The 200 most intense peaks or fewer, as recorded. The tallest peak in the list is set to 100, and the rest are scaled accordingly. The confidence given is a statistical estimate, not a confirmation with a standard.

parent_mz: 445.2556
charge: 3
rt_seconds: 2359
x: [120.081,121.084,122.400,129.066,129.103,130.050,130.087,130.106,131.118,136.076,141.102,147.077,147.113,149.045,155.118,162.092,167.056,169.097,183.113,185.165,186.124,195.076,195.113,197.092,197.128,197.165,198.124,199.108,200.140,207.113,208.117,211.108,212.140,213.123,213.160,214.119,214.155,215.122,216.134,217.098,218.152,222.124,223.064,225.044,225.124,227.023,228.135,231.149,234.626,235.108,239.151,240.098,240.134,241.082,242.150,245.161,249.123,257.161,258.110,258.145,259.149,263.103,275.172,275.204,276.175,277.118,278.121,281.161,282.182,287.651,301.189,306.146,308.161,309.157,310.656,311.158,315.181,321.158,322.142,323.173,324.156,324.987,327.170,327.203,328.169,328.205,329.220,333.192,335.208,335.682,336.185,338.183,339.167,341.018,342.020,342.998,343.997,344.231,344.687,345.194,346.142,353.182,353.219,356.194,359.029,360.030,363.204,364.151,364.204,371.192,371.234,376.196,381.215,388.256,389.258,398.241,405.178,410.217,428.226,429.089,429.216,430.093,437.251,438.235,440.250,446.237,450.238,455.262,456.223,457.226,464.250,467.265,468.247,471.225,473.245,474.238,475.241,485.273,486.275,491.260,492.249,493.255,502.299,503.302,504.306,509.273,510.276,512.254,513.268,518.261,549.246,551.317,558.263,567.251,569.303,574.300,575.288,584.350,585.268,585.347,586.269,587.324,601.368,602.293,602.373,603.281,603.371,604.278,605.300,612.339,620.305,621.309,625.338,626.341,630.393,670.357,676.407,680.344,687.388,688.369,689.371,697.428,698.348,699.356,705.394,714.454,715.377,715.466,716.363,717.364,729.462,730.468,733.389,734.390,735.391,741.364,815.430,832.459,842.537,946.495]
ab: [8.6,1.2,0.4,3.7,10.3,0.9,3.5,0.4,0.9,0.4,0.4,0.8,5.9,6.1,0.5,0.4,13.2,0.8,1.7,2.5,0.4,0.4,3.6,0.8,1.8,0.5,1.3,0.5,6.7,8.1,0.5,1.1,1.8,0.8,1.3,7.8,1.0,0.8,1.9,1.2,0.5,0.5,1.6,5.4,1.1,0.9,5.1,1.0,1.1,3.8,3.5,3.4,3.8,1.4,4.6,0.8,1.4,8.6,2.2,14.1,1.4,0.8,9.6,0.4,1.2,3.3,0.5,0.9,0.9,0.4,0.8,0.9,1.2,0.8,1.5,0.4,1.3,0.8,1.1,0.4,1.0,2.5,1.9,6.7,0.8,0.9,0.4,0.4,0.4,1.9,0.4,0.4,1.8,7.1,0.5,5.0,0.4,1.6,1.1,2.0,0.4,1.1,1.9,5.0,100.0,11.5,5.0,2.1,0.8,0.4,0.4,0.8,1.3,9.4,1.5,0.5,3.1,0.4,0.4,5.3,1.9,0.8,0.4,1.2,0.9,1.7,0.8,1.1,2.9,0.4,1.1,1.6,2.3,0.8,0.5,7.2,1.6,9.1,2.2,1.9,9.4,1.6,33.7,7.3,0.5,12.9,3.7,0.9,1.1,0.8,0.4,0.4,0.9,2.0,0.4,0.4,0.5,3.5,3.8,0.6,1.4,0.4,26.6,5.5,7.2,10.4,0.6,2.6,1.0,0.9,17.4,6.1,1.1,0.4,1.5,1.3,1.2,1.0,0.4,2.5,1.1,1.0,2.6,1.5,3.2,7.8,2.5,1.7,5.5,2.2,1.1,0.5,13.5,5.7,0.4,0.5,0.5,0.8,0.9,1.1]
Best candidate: KSFEQLVNLQK (0.99)
Molecular formula: C60H100N16O18
Mass error: +3.6 ppm
From protein: Chromodomain-helicase-DNA-binding protein 1-like (CHD1L, Q86WJ1)
Residues: 590-600
Taxon: Homo sapiens
Residues whose order the peaks leave open: K1-S2
Annotated peaks:
120.081,immonium F
121.084,immonium F isotope
129.103,y1-H2O
130.087,y1-NH3
130.106,y1-H2O isotope
147.113,y1
198.124,b2-H2O
199.108,b2-NH3
216.134,b2
257.161,y2-H2O
258.145,y2-NH3
259.149,y2-NH3 isotope
275.172,y2
276.175,y2 isotope
301.189,y5²⁺
310.656,b5²⁺
311.158,b5²⁺ isotope
327.203,internal-LVN
328.205,internal-LVN isotope
335.208,a3
345.194,b3-H2O
346.142,internal-SFE-H2O
353.182,internal-EQL-H2O
356.194,internal-NLQ
363.204,b3
364.151,internal-SFE
364.204,b3 isotope
371.192,internal-EQL
371.234,y3-NH3
388.256,y3
389.258,y3 isotope
405.178,internal-FEQ
455.262,internal-QLVN
464.250,a4
474.238,b4-H2O
475.241,b4-H2O isotope
485.273,y4-NH3
486.275,y4-NH3 isotope
492.249,b4
493.255,b4 isotope
502.299,y4
503.302,y4 isotope
504.306,y4 2nd isotope
518.261,internal-FEQL
601.368,y5
602.293,b5-H2O
602.373,y5 isotope
603.281,b5-NH3
603.371,y5 2nd isotope
620.305,b5
621.309,b5 isotope
697.428,y6-NH3
705.394,a6
714.454,y6
715.377,b6-H2O
716.363,b6-NH3
717.364,b6-NH3 isotope
733.389,b6
734.390,b6 isotope
735.391,b6 2nd isotope
815.430,b7-NH3
832.459,b7
946.495,b8

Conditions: Material from Homo sapiens was analysed. Proteins were cut into peptides with trypsin. Fragmentation used: HCD.